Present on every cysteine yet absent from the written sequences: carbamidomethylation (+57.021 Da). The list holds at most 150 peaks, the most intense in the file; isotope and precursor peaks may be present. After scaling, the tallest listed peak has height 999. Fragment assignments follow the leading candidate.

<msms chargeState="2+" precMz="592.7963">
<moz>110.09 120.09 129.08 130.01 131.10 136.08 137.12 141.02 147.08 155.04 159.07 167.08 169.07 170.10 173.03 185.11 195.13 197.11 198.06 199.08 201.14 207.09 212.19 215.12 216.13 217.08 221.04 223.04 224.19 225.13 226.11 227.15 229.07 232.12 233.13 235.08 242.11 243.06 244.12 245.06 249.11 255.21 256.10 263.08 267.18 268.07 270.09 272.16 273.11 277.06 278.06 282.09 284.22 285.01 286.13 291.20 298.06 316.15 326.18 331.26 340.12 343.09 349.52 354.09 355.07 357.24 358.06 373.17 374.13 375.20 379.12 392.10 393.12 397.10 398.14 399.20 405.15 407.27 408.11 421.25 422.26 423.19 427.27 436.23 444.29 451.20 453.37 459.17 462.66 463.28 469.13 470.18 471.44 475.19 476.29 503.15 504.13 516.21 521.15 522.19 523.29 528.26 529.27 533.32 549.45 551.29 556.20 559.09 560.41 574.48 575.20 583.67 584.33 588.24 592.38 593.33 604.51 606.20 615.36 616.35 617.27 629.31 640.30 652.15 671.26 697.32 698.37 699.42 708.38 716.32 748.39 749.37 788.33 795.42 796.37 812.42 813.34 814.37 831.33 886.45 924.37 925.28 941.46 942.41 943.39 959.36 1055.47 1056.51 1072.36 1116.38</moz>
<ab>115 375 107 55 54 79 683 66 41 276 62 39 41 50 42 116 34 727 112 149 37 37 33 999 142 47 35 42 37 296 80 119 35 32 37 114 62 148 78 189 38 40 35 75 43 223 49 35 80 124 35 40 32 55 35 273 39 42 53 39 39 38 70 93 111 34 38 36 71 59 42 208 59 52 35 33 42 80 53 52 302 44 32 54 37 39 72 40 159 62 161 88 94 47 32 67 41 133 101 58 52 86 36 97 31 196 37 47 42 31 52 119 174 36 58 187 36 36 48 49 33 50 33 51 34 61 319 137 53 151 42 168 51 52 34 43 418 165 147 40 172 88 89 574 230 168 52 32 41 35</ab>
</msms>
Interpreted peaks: y1 = 155.04, y2 = 291.20, y3 = 422.26, y4 = 551.29, y5 = 698.37, y6 = 813.34, y6++ = 407.27, y7 = 942.41, y8 = 1055.47, y8++ = 528.26, b2 = 243.06, y1-H2O = 137.12, y4-H2O = 533.32, y6-H2O = 795.42, y7-H2O = 924.37, b2-H2O = 225.13, b3-H2O = 354.09, b4-H2O = 469.13, a2 = 215.12, precursor-H2O++ = 583.67, immonium F = 120.09, y3 isotope = 423.19, y5 isotope = 699.42, y6 isotope = 814.37, y7-H2O isotope = 925.28, y7 isotope = 943.39, y8 isotope = 1056.51
Candidate: ELEDFEMK[Label:13C(6)15N(2)]K[Label:13C(6)15N(2)] - high
Modified residues: a heavy SILAC label on K8 and a heavy SILAC label on K9
Calculated monoisotopic mass: 1183.5766 Da
Matched intensity: 43%
Cleavages seen: 8 of 8
Protein match: ATP-binding cassette sub-family F member 2 (ABCF2, Q9UG63)
Residues: 59-67
Taxon: Homo sapiens
Residues whose order the peaks leave open: none

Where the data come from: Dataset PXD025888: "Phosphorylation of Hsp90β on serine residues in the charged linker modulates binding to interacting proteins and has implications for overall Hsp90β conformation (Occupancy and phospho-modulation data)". Sample organism: Homo sapiens. Which instrument? Orbitrap Fusion. Fragments were measured at unit resolution, so match them within 0.5 m/z.